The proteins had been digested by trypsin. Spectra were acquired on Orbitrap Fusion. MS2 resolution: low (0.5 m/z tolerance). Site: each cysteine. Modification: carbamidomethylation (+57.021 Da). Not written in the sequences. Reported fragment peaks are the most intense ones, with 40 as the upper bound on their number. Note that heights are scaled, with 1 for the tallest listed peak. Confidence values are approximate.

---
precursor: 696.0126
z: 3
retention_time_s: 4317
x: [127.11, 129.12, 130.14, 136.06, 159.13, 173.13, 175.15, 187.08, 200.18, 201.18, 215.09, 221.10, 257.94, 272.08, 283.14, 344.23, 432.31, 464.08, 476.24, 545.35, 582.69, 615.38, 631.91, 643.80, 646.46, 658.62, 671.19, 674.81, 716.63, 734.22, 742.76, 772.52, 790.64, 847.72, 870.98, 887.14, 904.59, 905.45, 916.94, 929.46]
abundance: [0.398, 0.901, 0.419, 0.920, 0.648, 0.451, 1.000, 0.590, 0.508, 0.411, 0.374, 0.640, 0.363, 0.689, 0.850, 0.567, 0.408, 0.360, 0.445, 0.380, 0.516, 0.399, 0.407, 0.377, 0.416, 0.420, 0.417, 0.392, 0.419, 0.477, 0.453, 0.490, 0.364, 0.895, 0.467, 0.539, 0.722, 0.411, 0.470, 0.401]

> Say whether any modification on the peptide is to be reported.
Yes. Reportable: oxidation on M10.

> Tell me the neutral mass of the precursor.
Neutral mass: 2085.016 Da; formula: (m/z − 1.00728) × 3.

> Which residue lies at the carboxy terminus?
Arginine (R)

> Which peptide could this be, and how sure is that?
GDGVDVLEHM[+15.9949]IGSNTLTGVR
P(correct): 99%

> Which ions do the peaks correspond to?
175.15 (y(1)), 432.31 (y(4)), 545.35 (y(5)), 646.46 (y(6)), 847.72 (y(8)), 904.59 (y(9)), 772.52 (y(14)²⁺), 929.46 (y(17)²⁺), 173.13 (b(2)), 905.45 (y(9) iso1)